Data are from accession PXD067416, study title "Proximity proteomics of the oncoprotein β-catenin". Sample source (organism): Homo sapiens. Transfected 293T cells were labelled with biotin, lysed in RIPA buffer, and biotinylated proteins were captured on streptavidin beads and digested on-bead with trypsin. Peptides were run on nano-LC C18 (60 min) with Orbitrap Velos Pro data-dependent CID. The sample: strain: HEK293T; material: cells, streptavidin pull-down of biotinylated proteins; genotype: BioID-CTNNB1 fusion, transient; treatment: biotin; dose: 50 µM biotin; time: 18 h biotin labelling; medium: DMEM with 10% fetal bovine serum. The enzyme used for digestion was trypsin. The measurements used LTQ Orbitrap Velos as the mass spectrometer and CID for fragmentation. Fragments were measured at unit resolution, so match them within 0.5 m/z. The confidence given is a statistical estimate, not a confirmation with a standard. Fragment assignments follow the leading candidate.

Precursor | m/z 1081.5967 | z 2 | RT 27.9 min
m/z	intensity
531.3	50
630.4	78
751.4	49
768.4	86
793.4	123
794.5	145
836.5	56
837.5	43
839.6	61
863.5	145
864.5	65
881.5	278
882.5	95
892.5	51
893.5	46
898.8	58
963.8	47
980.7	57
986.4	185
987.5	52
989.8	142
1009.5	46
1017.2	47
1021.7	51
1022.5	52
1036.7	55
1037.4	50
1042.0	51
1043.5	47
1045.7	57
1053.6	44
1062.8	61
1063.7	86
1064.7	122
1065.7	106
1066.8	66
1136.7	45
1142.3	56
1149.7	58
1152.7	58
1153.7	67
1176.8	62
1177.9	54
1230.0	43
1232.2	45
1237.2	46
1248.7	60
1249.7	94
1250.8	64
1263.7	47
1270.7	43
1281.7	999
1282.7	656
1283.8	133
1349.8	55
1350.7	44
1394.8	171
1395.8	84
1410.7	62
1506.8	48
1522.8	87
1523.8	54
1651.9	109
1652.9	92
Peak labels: 751.4 (b8-NH3+), 768.4 (b8+), 839.6 (y7+), 863.5 (b9-H2O+), 881.5 (b9+), 882.5 (b9+ 13C), 986.4 (y8+), 987.5 (y8+ 13C), 989.8 (y18++), 1176.8 (b12+), 1177.9 (b12+ 13C), 1263.7 (y11-H2O+), 1281.7 (y11+), 1282.7 (y11+ 13C), 1394.8 (y12+), 1395.8 (y12+ 13C), 1522.8 (y13+), 1523.8 (y13+ 13C), 1651.9 (y14+), 1652.9 (y14+ 13C)
Best candidate: ALGLGVEQLPVVFEDVVLHQ
Assignment confidence: very likely, 90%
Runners-up: nothing close
Mods: none | Formula: C100H160N24O29 | Theoretical neutral mass: 2161.1783 Da | Bond coverage: 7 of 19 | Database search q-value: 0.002 | Source protein: Fatty acid synthase (FASN, P49327) | Residues: 902-921 | Observed mass: 2161.179 Da | Cleavage: one end was not made by the enzyme | Order taken from the database: A1-L2, G3-V6, P10-V12, E14-Q20